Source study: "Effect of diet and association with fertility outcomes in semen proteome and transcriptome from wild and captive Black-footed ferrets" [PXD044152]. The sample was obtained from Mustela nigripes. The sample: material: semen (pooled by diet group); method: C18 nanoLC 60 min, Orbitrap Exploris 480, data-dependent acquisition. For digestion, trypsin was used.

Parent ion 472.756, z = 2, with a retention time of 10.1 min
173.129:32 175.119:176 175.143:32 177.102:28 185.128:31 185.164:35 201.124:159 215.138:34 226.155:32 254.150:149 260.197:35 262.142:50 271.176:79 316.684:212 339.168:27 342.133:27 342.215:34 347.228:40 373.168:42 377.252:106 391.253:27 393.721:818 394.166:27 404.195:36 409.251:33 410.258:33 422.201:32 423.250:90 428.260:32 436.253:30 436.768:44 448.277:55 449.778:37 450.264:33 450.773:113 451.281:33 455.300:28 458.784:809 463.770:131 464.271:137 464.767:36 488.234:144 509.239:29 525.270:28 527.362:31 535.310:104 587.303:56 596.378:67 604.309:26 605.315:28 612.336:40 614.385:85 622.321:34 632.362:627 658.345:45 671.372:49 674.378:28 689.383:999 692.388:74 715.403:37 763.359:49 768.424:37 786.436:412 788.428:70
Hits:
1. GTPGPSTSLK (near certain, 99%)
Mods: none
Calculated monoisotopic mass: 943.4975 Da
Observed mass: 943.497 Da
Order not fixed by the main ion series: G1-T2, L9-K10
Identified fragments:
173.129 32 SL-CO internal
175.119 176 ?
175.143 32 ?
177.102 28 ?
185.128 31 ?
185.164 35 ?
201.124 159 SL internal
215.138 34 ?
226.155 32 ?
254.150 149 ?
260.197 35 y2+
262.142 50 ?
271.176 79 ?
316.684 212 y6++
339.168 27 PGPS internal
342.133 27 ?
342.215 34 ?
347.228 40 y3+
373.168 42 ?
377.252 106 ?
391.253 27 ?
393.721 818 y8++
394.166 27 ?
404.195 36 ?
409.251 33 ?
410.258 33 ?
422.201 32 ?
423.250 90 ?
428.260 32 ?
436.253 30 ?
436.768 44 ?
448.277 55 y4+
449.778 37 ?
450.264 33 ?
450.773 113 ?
451.281 33 ?
455.300 28 ?
458.784 809 ?
463.770 131 ?
464.271 137 ?
464.767 36 ?
488.234 144 ?
509.239 29 ?
525.270 28 ?
527.362 31 ?
535.310 104 y5+
587.303 56 ?
596.378 67 ?
604.309 26 ?
605.315 28 ?
612.336 40 ?
614.385 85 ?
622.321 34 ?
632.362 627 y6+
658.345 45 ?
671.372 49 y7-H2O+
674.378 28 ?
689.383 999 y7+
692.388 74 ?
715.403 37 ?
763.359 49 ?
768.424 37 y8-H2O+
786.436 412 y8+
788.428 70 ?